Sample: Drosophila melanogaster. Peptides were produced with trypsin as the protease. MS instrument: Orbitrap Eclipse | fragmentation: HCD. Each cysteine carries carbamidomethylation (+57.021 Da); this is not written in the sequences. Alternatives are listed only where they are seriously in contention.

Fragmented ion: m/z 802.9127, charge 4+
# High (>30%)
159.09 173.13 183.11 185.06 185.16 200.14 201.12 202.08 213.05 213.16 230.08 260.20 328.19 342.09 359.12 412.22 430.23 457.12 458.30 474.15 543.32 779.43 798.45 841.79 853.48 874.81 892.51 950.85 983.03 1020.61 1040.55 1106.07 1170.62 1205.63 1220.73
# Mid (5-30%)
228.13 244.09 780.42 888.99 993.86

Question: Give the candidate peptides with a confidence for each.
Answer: DNEDIVIAKMDSTANELESIKISSFPTIK
Assignment confidence: 99%

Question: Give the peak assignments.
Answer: b2 (230.08) | y20(2+) (1106.07) | y8 (892.51) | y24(3+) (874.81) | y19(2+) (1040.55) | b4 (474.15) | b4-NH3 (457.12) | y4 (458.30) | int SI-CO (173.13) | y7 (779.43) | y9 (1020.61) | int AK (200.14) | b3-NH3 (342.09) | int SI (201.12) | y23(3+) (841.79) | int IV-CO (185.16) | int SI-H2O (183.11) | b2-NH3 (213.05) | a2 (202.08) | int DIV (328.19) | y26(3+) (950.85) | y22(2+) (1205.63) | int IV (213.16) | y2 (260.20) | y11 (1220.73) | y18(2+) (983.03) | y15(2+) (853.48) | b3 (359.12) | int NE (244.09) | y21(3+) (780.42) | y27(3+) (993.86) | y16(2+) (888.99)